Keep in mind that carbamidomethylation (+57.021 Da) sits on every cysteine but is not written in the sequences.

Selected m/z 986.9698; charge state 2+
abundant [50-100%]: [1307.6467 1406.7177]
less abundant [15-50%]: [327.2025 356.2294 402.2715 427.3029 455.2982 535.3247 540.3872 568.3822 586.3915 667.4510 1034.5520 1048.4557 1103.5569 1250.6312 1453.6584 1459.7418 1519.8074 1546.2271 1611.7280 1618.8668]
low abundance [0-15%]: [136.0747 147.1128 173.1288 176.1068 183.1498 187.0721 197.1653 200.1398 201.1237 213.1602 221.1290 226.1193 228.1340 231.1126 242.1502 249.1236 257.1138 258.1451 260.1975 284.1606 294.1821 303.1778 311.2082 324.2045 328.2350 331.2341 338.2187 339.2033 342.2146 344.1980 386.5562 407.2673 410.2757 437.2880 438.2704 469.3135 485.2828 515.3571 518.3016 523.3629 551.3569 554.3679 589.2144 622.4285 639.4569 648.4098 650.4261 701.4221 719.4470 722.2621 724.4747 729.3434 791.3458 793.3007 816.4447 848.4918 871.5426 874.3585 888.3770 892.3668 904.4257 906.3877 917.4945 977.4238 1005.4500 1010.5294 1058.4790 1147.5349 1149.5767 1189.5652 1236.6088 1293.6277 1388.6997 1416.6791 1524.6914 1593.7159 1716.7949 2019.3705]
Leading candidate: FTISACGSDGEEAIQLFK, 99%
Calculated mass: 1971.9248 Da
Share of listed intensity explained: 16%
Backbone bonds with an ion: 15 of 17
Source protein: Response regulator receiver domain protein (FUT82_15290, A0A0B7GZ95)
Observed mass: 1971.925 Da
Labelled peaks: 147.1128 y1; 294.1821 y2; 407.2673 y3; 535.3247 y4; 648.4098 y5; 719.4470 y6; 848.4918 y7; 1034.5520 y9; 1149.5767 y10; 1236.6088 y11; 1293.6277 y12; 1453.6584 y13; 1524.6914 y14; 1611.7280 y15; 249.1236 b2; 518.3016 y4-NH3; 1593.7159 y15-H2O; 904.4257 y17-H2O^2; 231.1126 b2-H2O; 344.1980 b3-H2O; 221.1290 a2
Probably co-isolated: KNIVIVGFDATDDAIAAIK (2+), giving 260.1975 y2; 331.2341 y3; 356.2294 b3; 402.2715 y4; 455.2982 b4; 515.3571 y5; 568.3822 b5; 586.3915 y6; 667.4510 b6; 701.4221 y7; 724.4747 b7; 816.4447 y8; 871.5426 b8; 917.4945 y9; 1103.5569 y11; 1250.6312 y12; 1307.6467 y13; 1388.6997 b13; 1406.7177 y14; 1459.7418 b14; 1519.8074 y15; 1618.8668 y16

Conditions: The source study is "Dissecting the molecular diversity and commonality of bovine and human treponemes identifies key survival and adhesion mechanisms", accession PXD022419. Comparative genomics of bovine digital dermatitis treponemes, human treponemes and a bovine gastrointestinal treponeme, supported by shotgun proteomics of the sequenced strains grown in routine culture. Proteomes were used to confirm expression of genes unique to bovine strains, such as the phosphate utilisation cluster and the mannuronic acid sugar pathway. Experimental condition: organism: Treponema phagedenis; material: cell pellet. Protease: trypsin. Instrument used: Q Exactive.